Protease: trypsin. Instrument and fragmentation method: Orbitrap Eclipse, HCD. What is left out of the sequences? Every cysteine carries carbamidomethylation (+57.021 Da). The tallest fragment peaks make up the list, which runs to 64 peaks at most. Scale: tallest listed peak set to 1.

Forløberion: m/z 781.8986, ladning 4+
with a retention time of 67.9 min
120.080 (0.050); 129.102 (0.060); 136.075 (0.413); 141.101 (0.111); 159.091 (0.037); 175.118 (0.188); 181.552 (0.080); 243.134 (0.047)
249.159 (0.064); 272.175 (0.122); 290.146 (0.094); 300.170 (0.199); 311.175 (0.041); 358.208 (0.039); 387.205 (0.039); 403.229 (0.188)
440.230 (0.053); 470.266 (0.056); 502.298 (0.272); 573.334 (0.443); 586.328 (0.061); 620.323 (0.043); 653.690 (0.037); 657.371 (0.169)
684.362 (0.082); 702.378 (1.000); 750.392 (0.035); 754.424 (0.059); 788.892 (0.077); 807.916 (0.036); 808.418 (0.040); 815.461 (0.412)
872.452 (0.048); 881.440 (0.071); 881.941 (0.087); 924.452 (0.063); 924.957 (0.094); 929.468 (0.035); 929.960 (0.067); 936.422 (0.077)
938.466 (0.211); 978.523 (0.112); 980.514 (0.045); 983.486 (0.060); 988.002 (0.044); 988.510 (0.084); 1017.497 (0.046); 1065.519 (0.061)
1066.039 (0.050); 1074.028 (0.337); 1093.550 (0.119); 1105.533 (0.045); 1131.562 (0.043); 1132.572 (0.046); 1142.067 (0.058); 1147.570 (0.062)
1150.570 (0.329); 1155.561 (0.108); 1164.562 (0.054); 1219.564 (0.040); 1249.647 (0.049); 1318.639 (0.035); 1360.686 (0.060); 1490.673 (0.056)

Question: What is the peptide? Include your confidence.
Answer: LWSAKAPNDFKLQDFNVGDYIEAVLDR (confidence 99%)

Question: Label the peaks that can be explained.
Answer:
- imm. F, 120.080
- imm. Y, 136.075
- imm. W, 159.091
- y1, 175.118
- IE internal, 243.134
- a2, 272.175
- y2, 290.146
- b2, 300.170
- SAKA internal, 358.208
- b3, 387.205
- y3, 403.229
- b4-H2O, 440.230
- y4, 502.298
- y5, 573.334
- b5, 586.328
- b6, 657.371
- y6-H2O, 684.362
- y6, 702.378
- b7, 754.424
- b14²⁺, 807.916
- b14²⁺ isotope, 808.418
- y7, 815.461
- b15-H2O²⁺, 872.452
- b15²⁺, 881.440
- b15²⁺ isotope, 881.941
- y16-H2O²⁺, 924.957
- b16-H2O²⁺, 929.468
- b16-NH3²⁺, 929.960
- b16²⁺, 938.466
- y8, 978.523
- b9, 983.486
- b17²⁺, 988.002
- b17²⁺ isotope, 988.510
- b19-NH3²⁺, 1065.519
- b19²⁺, 1074.028
- y9, 1093.550
- y10-H2O, 1132.572
- y10, 1150.570
- b20²⁺, 1155.561
- y11, 1249.647
- y24-H2O²⁺, 1360.686

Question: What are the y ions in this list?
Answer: y1, y2, y3, y4, y5, y6, y7, y8, y9, y10 and y11.

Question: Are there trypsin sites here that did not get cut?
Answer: Missed after K5 and K11; count 2.